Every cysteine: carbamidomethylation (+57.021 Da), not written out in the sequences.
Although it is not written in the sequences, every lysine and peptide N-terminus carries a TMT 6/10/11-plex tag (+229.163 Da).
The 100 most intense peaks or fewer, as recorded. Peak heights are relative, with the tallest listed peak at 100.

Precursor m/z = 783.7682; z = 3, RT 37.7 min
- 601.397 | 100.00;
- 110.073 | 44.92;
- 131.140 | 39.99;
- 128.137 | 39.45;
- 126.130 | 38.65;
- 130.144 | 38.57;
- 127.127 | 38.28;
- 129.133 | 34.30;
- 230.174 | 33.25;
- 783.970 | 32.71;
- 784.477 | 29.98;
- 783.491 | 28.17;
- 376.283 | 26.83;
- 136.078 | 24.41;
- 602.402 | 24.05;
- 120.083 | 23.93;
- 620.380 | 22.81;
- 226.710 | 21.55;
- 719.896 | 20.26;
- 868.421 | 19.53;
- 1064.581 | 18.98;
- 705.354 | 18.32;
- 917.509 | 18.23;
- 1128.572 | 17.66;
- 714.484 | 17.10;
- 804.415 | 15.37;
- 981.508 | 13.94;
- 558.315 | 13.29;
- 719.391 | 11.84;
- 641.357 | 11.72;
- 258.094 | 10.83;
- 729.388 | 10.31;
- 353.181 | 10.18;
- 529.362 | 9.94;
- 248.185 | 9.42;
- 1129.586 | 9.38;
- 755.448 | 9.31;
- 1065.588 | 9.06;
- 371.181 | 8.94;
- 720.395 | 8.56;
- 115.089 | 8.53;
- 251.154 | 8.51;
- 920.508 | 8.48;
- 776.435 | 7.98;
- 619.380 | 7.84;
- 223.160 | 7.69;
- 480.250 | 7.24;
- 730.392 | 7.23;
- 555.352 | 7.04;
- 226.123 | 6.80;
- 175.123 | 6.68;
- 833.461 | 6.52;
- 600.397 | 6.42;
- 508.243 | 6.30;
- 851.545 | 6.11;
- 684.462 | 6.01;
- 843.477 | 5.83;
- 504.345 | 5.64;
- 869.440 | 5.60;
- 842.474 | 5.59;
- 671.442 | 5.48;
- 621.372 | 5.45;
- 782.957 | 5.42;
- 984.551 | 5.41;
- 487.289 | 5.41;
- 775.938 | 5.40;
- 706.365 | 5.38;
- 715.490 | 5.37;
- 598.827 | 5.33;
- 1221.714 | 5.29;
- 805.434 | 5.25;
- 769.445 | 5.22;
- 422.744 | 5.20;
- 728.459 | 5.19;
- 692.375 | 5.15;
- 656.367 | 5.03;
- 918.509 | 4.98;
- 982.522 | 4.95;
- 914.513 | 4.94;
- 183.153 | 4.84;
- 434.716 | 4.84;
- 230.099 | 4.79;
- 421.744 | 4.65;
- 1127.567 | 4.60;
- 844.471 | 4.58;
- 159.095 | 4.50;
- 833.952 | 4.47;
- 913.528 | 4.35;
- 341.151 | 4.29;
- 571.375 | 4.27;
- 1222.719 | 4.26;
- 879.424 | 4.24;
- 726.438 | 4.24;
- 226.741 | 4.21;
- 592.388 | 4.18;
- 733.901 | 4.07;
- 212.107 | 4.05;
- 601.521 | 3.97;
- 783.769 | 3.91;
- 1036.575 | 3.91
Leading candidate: AEGAM(ox)YLFPCLHLPQK
Assignment confidence: high
Mods: oxidation on M5
Share of listed intensity explained: 59%
Cleavages seen: 10 of 15
Precursor neutral mass: 2348.283 Da
Fragment ions: 376.283 y_1, 504.345 y_2, 601.397 y_3, 714.484 y_4, 851.545 y_5, 1221.714 y_8, 558.315 b_4, 705.354 b_5, 868.421 b_6, 981.508 b_7, 1128.572 b_8, 641.357 b_5-CH4SO, 804.415 b_6-CH4SO, 917.509 b_7-CH4SO, 1064.581 b_8-CH4SO, 783.769 parent+++, 371.181 int. PCL, 508.243 int. PCLH, 110.073 H immonium, 120.083 F immonium, 136.078 Y immonium, 230.174 tag ion, 126.130 reporter, 127.127 reporter, 128.137 reporter, 129.133 reporter, 130.144 reporter, 131.140 reporter, 602.402 y_3 13C, 706.365 b_5 13C, 715.490 y_4 13C, 918.509 b_7-CH4SO 13C, 982.522 b_7 13C, 1065.588 b_8-CH4SO 13C, 1129.586 b_8 13C, 1222.719 y_8 13C

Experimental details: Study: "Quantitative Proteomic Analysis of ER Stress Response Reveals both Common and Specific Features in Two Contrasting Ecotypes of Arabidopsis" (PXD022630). The sample was sourced from Arabidopsis thaliana. Sample conditions: material: whole seedlings. The peptides come from proteins digested with trypsin. Acquisition: HCD on Q Exactive.